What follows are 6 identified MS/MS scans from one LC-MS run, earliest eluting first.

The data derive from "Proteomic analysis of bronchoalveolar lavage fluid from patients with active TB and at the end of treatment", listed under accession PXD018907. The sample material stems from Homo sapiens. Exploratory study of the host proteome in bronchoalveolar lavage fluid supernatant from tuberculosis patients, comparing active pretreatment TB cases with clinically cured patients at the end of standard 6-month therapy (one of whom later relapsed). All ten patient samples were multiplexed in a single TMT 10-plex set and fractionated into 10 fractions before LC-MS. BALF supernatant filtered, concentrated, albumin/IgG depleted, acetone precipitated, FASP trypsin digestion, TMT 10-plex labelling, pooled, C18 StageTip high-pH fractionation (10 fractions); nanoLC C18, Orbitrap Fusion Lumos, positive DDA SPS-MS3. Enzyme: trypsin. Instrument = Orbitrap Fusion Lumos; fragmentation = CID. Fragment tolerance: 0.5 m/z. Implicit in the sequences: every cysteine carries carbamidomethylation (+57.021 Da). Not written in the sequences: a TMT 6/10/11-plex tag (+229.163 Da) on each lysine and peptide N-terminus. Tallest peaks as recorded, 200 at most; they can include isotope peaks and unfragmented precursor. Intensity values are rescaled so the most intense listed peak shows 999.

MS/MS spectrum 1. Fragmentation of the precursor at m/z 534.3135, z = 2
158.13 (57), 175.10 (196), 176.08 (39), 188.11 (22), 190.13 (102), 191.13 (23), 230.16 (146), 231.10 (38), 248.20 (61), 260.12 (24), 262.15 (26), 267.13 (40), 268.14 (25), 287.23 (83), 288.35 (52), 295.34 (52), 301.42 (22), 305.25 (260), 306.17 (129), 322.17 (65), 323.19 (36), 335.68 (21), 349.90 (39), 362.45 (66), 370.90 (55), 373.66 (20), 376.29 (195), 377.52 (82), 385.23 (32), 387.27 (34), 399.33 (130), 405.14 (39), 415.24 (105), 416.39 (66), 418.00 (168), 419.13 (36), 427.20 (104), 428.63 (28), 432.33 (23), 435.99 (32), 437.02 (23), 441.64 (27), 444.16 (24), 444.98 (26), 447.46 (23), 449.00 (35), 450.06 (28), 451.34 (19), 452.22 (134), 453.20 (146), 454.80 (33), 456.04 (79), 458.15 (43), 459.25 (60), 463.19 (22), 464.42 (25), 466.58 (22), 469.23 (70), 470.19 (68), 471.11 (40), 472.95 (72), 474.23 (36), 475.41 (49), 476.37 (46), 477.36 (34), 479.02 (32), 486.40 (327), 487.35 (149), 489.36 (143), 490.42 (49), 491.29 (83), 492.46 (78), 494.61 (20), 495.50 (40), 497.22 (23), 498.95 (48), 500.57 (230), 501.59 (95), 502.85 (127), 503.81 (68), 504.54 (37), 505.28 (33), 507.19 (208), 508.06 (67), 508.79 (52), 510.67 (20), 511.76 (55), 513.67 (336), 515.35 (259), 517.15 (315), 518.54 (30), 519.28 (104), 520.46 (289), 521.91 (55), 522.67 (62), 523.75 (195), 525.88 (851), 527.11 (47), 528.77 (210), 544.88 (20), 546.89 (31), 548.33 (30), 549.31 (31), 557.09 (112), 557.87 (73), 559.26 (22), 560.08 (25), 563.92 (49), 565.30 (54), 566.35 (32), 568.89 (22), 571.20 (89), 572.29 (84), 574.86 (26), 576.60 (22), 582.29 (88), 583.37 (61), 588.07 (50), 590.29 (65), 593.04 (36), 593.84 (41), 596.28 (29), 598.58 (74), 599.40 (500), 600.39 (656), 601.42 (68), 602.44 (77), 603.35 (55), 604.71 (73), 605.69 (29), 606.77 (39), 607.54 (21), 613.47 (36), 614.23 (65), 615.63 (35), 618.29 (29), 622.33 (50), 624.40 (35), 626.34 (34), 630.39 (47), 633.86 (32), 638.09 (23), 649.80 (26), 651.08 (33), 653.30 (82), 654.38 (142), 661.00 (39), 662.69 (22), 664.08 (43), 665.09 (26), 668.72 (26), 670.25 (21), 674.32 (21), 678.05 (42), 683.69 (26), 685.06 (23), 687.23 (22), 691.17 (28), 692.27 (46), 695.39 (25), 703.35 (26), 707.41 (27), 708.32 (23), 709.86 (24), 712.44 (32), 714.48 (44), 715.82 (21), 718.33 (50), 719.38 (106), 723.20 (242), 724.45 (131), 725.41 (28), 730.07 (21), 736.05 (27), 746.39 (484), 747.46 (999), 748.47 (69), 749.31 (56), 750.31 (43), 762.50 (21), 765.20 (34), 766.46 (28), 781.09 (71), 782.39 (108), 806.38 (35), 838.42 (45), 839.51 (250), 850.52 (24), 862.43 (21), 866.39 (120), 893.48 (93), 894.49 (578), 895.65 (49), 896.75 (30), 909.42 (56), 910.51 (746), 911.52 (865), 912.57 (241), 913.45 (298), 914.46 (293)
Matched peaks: y1 (175.10), y2 (322.17), y4 (582.29), y5 (653.30), b1 (287.23), b2 (415.24), b3 (486.40), b4 (599.40), b5 (746.39), b6 (893.48), y2-17 (305.25), y3-18 (451.34), y3-17 (452.22)
Matches: {"GQALFFR": "99%"}
Cleavages seen: 6 of 6
Neutral mass: 1066.612 Da

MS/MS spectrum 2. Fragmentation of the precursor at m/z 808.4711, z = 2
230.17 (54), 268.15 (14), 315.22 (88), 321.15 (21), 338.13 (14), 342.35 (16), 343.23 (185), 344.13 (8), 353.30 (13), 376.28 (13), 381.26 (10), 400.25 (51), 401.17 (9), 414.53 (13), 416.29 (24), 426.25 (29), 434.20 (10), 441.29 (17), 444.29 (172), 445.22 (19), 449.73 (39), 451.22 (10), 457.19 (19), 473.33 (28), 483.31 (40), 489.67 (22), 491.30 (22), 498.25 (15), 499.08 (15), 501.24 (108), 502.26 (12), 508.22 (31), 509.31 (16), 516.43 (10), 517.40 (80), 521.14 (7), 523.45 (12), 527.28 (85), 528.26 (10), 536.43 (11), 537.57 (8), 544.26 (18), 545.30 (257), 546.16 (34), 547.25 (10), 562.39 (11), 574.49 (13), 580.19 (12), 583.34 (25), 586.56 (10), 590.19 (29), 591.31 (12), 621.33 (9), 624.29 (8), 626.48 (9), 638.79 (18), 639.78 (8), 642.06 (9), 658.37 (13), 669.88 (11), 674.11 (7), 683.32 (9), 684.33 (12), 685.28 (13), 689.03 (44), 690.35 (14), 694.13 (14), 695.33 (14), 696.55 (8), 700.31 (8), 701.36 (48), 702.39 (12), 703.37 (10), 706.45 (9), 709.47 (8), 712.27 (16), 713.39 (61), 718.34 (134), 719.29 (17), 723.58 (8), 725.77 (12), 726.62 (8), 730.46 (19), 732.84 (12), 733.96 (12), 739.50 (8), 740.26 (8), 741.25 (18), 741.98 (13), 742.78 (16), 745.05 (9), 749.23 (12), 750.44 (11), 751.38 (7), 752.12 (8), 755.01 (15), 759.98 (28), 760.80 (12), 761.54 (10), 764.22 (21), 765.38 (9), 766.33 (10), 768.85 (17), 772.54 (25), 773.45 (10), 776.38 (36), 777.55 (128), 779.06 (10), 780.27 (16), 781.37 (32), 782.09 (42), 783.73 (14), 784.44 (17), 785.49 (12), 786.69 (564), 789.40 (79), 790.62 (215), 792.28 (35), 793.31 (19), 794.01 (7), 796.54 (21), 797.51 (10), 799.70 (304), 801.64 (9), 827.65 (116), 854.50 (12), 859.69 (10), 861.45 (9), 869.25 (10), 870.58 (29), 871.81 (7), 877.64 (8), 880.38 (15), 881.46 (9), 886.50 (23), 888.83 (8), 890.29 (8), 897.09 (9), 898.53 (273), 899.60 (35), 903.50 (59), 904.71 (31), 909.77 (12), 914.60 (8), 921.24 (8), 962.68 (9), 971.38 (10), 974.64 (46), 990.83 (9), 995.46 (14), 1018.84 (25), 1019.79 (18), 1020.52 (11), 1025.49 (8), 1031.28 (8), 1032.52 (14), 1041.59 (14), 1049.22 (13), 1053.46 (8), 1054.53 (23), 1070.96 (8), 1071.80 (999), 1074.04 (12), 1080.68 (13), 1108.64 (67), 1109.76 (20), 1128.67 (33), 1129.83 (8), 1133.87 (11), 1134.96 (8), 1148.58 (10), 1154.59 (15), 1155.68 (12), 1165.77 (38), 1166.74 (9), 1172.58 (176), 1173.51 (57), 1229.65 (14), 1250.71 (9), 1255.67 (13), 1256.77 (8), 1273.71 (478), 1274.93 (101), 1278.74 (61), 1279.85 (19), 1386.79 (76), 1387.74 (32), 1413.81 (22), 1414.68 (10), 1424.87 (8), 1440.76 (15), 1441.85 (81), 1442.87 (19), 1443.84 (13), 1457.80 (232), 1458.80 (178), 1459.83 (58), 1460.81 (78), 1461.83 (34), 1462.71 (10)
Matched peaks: y4 (508.22), y6 (718.34), y7 (789.40), y8 (903.50), y9 (974.64), y10 (1071.80), y11 (1172.58), y12 (1273.71), b1 (343.23), b2 (444.29), b3 (545.30), b5 (713.39), b6 (827.65), b7 (898.53), b9 (1108.64), b10 (1165.77), b11 (1278.74), b12 (1441.85), y2-17 (321.15), y4-17 (491.30), y6-17 (701.36), y8-17 (886.50), y10-17 (1054.53), b2-18 (426.25), b3-18 (527.28), a1 (315.22), a2 (416.29), a3 (517.40), a7 (870.58), a12 (1413.81), precursor-18^2 (799.70), b2 13C (445.22), b3-18 13C (528.26), b3 13C (546.16), y6-17 13C (702.39), y6 13C (719.29), b7 13C (899.60), b9 13C (1109.76), b10 13C (1166.74), y11 13C (1173.51), b11 13C (1279.85), b12 13C (1442.87)
Matches: {"LTTPANAPIGLYR": "99%"}
Cleavages seen: 11 of 12
Neutral mass: 1614.928 Da

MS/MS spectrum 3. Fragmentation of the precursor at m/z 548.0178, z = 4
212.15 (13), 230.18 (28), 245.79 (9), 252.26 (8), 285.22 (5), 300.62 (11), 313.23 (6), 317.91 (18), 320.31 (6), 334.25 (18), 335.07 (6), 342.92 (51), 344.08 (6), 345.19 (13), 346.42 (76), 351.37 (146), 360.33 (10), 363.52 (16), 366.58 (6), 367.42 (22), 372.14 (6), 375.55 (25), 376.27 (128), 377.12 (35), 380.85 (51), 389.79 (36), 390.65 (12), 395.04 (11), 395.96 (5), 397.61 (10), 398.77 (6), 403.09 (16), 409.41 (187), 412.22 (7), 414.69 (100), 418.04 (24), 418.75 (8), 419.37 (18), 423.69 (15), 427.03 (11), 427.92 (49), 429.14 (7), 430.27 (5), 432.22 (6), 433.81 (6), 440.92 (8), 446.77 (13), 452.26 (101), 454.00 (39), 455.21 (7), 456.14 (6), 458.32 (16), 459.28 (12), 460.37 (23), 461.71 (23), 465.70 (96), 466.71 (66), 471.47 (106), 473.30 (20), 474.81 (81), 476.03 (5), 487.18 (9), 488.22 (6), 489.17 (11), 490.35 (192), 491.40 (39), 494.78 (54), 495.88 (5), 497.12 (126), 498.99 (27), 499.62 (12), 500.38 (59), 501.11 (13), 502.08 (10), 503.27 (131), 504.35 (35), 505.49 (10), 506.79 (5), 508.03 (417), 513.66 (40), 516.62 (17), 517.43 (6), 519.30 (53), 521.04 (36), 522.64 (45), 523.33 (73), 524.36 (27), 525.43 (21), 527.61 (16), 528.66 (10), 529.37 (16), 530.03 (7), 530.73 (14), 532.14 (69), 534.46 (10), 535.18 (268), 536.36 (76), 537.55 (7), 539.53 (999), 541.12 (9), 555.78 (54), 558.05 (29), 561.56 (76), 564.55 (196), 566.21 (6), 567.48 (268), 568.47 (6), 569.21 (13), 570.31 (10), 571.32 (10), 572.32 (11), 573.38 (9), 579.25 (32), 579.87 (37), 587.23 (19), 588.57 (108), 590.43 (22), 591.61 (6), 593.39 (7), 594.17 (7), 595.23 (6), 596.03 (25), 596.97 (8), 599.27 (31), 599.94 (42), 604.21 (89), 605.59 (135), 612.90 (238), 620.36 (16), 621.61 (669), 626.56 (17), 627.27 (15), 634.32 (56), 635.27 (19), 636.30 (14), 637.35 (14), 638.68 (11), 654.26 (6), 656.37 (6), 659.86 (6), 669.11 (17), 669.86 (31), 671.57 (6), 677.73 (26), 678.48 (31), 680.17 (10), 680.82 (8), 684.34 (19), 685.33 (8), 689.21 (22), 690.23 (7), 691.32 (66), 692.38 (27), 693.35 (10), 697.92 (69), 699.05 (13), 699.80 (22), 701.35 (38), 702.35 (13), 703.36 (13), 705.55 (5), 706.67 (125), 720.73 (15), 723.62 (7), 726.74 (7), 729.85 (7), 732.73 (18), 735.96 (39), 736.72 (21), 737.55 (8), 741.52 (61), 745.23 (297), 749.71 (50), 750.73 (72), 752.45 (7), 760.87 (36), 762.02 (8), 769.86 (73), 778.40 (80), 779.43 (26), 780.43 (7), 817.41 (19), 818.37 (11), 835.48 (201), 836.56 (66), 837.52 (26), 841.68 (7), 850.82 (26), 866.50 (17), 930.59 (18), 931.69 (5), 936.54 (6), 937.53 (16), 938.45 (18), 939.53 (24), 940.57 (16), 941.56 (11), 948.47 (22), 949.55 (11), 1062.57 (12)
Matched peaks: y1 (376.27), y2 (490.35), y4 (701.35), y4^2 (351.37), y6^2 (508.03), y7^2 (564.55), y8^2 (621.61), y10^2 (706.67), b2 (503.27), b3 (634.32), b4 (691.32), b6 (835.48), b7 (948.47), b7^2 (474.81), b9^2 (588.57), b11^2 (745.23), y2-17 (473.30), b7-18^2 (465.70), b5 or y12^2 (778.40), y1 13C (377.12), y2 13C (491.40), b2 13C (504.35), b3 13C (635.27), b4 13C (692.38), y4 13C (702.35), b6 13C (836.56), b7 13C (949.55)
Matches: {"LCMGSGLNLCEPNNK + an aluminium ion in place of three protons (+23.958 Da) (site open)": "90%"}
Neutral mass: 2188.042 Da

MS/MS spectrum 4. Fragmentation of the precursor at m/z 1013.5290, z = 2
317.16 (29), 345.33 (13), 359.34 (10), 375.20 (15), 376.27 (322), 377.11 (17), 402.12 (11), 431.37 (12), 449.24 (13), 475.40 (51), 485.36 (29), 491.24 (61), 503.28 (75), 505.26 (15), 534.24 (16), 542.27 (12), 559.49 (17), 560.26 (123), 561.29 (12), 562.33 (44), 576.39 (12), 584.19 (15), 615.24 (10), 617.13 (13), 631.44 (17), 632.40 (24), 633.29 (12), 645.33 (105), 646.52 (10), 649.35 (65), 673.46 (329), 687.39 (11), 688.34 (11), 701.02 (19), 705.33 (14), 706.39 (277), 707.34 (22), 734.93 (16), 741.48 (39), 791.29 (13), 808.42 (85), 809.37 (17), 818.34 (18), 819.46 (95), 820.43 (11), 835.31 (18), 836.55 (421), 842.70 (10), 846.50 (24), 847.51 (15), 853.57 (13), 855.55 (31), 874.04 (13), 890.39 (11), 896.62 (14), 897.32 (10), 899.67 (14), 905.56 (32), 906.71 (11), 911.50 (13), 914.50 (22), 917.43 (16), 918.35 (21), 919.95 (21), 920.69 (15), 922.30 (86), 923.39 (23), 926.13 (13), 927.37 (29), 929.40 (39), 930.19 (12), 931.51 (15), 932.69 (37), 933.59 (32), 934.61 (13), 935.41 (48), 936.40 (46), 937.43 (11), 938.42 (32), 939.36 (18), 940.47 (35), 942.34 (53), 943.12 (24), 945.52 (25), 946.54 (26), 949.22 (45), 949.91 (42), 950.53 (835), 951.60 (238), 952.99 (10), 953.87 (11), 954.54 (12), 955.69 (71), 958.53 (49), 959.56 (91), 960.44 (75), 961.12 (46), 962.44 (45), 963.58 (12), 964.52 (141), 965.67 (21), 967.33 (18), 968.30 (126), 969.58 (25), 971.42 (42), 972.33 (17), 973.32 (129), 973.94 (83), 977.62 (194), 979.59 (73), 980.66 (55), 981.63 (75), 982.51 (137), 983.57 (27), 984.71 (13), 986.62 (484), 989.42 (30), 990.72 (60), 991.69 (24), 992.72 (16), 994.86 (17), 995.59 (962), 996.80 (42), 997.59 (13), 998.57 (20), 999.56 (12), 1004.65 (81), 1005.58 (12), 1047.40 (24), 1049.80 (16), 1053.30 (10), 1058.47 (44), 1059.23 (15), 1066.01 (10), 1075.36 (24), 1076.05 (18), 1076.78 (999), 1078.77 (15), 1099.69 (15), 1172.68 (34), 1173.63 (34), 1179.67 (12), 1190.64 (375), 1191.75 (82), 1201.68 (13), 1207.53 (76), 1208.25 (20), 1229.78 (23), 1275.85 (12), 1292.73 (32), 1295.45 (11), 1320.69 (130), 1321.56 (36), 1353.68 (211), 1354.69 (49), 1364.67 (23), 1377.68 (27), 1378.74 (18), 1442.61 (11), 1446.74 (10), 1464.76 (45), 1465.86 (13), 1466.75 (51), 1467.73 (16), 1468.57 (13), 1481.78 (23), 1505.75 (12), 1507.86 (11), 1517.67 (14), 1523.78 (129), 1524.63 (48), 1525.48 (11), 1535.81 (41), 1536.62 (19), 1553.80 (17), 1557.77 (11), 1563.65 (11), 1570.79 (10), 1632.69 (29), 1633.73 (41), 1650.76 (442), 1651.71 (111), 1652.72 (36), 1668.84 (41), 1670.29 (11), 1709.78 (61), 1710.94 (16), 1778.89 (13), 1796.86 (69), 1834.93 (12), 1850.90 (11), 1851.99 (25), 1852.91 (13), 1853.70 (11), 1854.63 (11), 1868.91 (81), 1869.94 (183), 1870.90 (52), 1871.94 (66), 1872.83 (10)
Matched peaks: y1 (376.27), y2 (491.24), y3 (562.33), y4 (649.35), y5 (706.39), y6 (819.46), y7 (979.59), y8 (1076.78), y9 (1190.64), y10 (1353.68), y11 (1466.75), y12 (1523.78), y13 (1709.78), y13^2 (855.55), b1 (317.16), b2 (503.28), b3 (560.26), b4 (673.46), b5 (836.55), b6 (950.53), b8 (1207.53), b9 (1320.69), b10 (1377.68), b11 (1464.76), b12 (1535.81), b13 (1650.76), y4-17 (632.40), y7-17 (962.44), y8-18 (1058.47), y9-18 (1172.68), y9-17 (1173.63), b2-18 (485.36), b13-18 (1632.69), b13-17 (1633.73), a2 (475.40), a4 (645.33), a5 (808.42), precursor-18^2 (1004.65), y1 13C (377.11), b3 13C (561.29), y4-17 13C (633.29), y5 13C (707.34), y6 13C (820.43), b6 13C (951.60), y7-17 13C (963.58), y7 13C (980.66), y9 13C (1191.75), b9 13C (1321.56), y10 13C (1354.69), b10 13C (1378.74), b11 13C (1465.86), y11 13C (1467.73), y12 13C (1524.63), b12 13C (1536.62), b13 13C (1651.71), y13 13C (1710.94)
Matches: {"SWGLYNPCLGSADK": "99%"}
Cleavages seen: 13 of 13
Neutral mass: 2025.043 Da

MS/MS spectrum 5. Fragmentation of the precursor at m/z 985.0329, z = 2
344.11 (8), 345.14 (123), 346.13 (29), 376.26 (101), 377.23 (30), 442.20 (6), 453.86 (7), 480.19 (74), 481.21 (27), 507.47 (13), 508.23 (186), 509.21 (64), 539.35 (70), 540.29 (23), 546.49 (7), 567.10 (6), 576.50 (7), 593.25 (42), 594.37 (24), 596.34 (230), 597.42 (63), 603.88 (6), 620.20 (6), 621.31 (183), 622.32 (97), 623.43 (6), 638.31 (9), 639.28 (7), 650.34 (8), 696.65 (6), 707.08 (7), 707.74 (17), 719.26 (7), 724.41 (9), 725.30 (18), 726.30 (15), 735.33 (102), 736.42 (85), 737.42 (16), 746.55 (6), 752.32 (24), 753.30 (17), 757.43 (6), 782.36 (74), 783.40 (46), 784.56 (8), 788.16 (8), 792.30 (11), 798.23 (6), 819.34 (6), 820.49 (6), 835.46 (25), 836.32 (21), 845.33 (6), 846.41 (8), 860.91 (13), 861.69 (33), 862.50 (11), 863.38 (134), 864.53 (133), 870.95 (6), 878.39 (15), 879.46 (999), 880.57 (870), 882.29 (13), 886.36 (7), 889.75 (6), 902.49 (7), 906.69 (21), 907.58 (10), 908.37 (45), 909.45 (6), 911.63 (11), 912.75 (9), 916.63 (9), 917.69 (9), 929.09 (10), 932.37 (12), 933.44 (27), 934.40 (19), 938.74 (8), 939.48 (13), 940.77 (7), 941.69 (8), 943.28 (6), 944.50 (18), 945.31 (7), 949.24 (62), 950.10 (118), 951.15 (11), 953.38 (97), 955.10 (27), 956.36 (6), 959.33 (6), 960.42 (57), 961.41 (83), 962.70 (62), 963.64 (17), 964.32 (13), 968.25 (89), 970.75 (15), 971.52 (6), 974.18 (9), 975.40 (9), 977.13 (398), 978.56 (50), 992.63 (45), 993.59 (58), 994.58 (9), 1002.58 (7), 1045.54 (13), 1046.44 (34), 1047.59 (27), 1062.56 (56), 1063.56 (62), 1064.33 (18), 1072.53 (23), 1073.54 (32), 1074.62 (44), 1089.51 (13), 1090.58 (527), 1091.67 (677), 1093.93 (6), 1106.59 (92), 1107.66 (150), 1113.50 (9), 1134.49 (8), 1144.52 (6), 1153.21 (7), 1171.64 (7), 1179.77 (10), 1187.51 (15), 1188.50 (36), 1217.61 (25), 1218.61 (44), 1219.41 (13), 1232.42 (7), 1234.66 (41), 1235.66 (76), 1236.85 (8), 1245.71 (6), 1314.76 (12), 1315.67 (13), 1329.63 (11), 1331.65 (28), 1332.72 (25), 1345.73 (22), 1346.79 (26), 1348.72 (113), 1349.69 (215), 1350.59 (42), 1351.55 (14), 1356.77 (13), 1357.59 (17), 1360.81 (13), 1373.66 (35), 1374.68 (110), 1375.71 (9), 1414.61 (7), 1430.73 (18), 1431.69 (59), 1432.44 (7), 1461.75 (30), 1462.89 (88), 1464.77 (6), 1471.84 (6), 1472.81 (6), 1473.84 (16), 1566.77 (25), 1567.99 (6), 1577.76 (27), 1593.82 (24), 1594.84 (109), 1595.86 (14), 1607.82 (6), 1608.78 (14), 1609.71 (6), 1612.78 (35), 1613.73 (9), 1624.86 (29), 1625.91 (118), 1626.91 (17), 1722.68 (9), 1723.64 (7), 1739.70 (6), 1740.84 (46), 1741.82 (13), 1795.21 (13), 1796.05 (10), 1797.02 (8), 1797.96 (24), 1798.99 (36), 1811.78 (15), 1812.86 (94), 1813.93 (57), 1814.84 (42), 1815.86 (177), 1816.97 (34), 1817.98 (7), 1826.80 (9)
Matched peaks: y1 (376.26), y2 (539.35), y3 (596.34), y4 (782.36), y5 (879.46), y6 (992.63), y7 (1106.59), y8 (1234.66), y9 (1348.72), y10 (1461.75), y11 (1624.86), b1 (345.14), b2 (508.23), b3 (621.31), b4 (735.33), b5 (863.38), b7 (1090.58), b9 (1373.66), b11 (1593.82), y8-17 (1217.61), y9-17 (1331.65), b6-17 (960.42), b7-18 (1072.53), b7-17 (1073.54), a2 (480.19), a3 (593.25), a5 (835.46), a7 (1062.56), a9 (1345.73), y1 13C (377.23), b2 13C (509.21), y2 13C (540.29), y3 13C (597.42), b3 13C (622.32), y4 13C (783.40), y9-17 13C (1332.72)
Matches: {"DYINQNLPWGYK": "99%"}
Cleavages seen: 11 of 11
Neutral mass: 1968.051 Da

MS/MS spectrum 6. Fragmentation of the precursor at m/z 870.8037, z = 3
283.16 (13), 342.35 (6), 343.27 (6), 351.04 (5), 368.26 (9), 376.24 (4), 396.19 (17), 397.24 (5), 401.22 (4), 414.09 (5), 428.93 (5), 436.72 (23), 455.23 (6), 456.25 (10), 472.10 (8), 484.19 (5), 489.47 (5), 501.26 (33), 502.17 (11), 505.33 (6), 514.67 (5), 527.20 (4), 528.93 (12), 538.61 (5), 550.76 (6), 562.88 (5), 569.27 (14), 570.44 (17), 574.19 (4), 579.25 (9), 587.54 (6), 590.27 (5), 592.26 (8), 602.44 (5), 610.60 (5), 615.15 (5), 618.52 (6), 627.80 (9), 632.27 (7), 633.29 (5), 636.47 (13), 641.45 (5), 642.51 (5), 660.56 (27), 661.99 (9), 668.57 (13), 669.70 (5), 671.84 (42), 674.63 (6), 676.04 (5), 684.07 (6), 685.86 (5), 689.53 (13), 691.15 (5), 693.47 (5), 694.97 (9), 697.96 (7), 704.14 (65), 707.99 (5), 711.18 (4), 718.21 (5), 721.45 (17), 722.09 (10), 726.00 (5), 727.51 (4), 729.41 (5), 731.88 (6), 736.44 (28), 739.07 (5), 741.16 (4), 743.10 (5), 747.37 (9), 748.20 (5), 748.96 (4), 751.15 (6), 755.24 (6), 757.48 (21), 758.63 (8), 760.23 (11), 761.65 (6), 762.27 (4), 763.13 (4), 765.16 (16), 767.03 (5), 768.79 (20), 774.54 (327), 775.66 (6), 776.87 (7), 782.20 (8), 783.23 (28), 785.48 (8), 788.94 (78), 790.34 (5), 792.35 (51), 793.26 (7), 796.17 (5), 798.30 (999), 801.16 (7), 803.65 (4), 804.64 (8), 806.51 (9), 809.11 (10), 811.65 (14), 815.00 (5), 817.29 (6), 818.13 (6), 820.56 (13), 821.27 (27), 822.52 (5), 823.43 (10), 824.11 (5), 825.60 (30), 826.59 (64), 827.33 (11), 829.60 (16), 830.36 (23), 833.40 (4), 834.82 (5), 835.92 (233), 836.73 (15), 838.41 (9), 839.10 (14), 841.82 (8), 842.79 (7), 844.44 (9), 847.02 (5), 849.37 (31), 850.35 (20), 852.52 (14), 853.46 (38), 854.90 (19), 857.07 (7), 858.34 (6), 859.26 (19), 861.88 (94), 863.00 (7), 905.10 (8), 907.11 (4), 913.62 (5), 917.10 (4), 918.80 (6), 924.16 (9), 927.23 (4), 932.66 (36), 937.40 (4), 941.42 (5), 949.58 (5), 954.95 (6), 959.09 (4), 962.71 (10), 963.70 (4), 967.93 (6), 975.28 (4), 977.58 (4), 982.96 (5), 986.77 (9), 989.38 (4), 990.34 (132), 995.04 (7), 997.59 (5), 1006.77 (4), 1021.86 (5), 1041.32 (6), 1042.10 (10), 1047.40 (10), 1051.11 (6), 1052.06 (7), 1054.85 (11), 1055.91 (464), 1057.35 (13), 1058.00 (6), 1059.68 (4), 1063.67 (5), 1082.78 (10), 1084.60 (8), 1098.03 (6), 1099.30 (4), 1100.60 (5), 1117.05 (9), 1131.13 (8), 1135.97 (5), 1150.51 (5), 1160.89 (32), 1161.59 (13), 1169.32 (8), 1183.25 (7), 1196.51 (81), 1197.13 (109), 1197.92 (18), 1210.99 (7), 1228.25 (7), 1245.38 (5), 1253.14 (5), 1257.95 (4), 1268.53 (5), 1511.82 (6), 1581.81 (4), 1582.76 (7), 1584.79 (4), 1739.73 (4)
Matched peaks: y5 (501.26), b3 (757.48), b4^2 (436.72), b9^2 (671.84), b14^2 (932.66), b15^2 (990.34), b15^3 (660.56), b16^2 (1055.91), b16^3 (704.14), b17^3 (736.44), b18^3 (774.54), b19^2 (1197.13), b19^3 (798.30), b20^3 (835.92), y17-17^2 (861.88), y5 13C (502.17), b3 13C (758.63)
Matches: {"KVADALTNAVAHVDDMPNALS": "99%"}
Cleavages seen: 10 of 20
Neutral mass: 2609.389 Da